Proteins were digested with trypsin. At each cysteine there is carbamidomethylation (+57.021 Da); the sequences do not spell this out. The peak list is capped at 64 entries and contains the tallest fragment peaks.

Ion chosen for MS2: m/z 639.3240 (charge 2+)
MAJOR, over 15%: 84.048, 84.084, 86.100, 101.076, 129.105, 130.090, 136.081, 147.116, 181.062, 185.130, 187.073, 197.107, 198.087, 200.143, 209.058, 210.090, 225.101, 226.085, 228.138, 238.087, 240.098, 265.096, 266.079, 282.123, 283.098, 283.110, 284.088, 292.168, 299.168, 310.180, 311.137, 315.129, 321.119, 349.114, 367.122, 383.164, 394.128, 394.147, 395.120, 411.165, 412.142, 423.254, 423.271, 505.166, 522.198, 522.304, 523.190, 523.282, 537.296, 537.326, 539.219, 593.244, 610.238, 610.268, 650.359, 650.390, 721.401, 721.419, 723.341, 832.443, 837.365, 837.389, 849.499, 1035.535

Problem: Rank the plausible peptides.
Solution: QNGEQALNLYK (secure, 99%)

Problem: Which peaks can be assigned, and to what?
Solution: [(225.101, "b2-H2O+"), (226.085, "b2-NH3+"), (282.123, "b3-H2O+"), (283.098, "b3-NH3+"), (299.168, "int. ALN"), (310.180, "y2+"), (315.129, "int. GEQ"), (411.165, "b4-H2O+"), (412.142, "b4-NH3+"), (423.254, "y3+"), (537.296, "y4+"), (539.219, "b5-H2O+"), (610.268, "b6-H2O+"), (650.390, "y5+"), (721.419, "y6+"), (723.341, "b7-H2O+"), (832.443, "y7-NH3+"), (837.389, "b8-H2O+"), (849.499, "y7+"), (1035.535, "y9+")]